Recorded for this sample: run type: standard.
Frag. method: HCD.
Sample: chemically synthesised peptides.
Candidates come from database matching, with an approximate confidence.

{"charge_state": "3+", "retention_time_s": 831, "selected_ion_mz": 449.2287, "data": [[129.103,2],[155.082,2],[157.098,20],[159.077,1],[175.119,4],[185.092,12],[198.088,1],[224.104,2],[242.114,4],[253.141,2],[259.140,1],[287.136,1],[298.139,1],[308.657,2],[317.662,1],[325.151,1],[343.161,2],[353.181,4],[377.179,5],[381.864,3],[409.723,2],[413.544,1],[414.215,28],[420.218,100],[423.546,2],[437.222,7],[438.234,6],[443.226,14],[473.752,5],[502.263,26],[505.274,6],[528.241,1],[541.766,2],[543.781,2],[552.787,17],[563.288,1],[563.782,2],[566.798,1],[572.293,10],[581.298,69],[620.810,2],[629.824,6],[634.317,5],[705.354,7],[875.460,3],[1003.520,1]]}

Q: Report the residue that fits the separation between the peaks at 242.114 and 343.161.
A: Delta = 101.047; match: threonine (T) (residue mass 101.048).

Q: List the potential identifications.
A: SPGTGAGLAEKSDR
Estimated probability: 0.99

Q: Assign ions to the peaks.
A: {"155.082": "int(PG)", "157.098": "a2", "159.077": "int(GT)", "175.119": "y1", "185.092": "b2", "224.104": "b3-H2O", "242.114": "b3", "253.141": "y4(2+)", "287.136": "int(GTGA)", "308.657": "y5-H2O(2+)", "317.662": "y5(2+)", "325.151": "b4-H2O", "343.161": "b4", "353.181": "y6(2+)", "377.179": "y3", "409.723": "y7(2+)", "420.218": "y13(3+)", "438.234": "y8(2+)", "443.226": "precursor-H2O(3+)", "473.752": "y9(2+)", "502.263": "y10(2+)", "505.274": "y4", "528.241": "b7", "543.781": "y11-H2O(2+)", "552.787": "y11(2+)", "572.293": "y12-H2O(2+)", "581.298": "y12(2+)", "629.824": "y13(2+)", "634.317": "y5", "705.354": "y6", "875.460": "y8", "1003.520": "y10"}